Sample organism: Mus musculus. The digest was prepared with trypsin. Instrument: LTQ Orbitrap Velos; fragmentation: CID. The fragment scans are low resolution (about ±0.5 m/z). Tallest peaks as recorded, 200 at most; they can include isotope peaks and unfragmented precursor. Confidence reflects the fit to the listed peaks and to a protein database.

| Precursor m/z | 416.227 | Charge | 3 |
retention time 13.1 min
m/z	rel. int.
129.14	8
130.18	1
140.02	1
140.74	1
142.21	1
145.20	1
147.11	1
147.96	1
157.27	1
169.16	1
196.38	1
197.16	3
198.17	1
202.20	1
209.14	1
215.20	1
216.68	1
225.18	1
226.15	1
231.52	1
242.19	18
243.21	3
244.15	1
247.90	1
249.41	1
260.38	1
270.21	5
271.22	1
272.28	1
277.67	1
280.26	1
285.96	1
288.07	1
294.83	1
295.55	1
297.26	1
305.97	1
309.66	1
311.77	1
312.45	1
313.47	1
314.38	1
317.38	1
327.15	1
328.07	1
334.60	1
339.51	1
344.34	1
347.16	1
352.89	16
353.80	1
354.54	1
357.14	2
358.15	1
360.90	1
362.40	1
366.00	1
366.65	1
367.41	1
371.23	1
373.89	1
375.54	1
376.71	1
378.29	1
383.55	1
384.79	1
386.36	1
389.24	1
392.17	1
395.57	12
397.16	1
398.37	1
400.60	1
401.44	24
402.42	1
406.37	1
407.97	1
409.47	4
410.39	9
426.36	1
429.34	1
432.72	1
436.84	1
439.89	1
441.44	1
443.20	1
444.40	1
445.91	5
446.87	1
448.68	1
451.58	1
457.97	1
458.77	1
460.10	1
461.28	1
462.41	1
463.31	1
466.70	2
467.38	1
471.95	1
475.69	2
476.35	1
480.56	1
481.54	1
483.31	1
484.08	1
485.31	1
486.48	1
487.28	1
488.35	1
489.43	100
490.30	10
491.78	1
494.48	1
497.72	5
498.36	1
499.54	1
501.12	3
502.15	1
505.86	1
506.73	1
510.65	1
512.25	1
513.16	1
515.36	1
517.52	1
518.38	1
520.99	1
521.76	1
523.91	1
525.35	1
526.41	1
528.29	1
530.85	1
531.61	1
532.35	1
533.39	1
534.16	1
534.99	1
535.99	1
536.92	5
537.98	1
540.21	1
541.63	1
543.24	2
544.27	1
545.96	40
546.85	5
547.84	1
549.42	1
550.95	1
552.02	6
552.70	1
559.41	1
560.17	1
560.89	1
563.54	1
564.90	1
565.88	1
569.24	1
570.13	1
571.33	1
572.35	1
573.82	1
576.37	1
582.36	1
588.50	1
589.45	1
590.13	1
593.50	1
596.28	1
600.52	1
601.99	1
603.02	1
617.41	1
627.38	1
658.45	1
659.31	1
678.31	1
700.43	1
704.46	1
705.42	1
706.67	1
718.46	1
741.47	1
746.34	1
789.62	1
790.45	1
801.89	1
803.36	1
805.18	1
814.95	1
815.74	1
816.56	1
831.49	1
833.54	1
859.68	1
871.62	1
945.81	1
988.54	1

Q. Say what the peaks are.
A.
ion	m/z
y5(3+)	197.16
y6(2+) +D	352.89
y8(2+) +GE	445.91
y9(2+) +S	489.43
y10(2+) +L	545.96
b2 +[+57.0215]-VL	270.21
b5 +SGE	543.24
y10-H2O(2+)	536.92
a2 or y2-H2O	242.19
precursor-H2O(3+)	410.39
b5 isotope	544.27

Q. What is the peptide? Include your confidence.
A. [+57.0215]-VLSGEDKSNIK, probability 85% or none of these, probability 15%

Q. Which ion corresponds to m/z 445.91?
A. m/z 445.91 is due to y8(2+), that is, the last 8 residues (GEDKSNIK), charge 2+.

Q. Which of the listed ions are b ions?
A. b2 and b5.

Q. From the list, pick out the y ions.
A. y5, y6, y8, y9 and y10.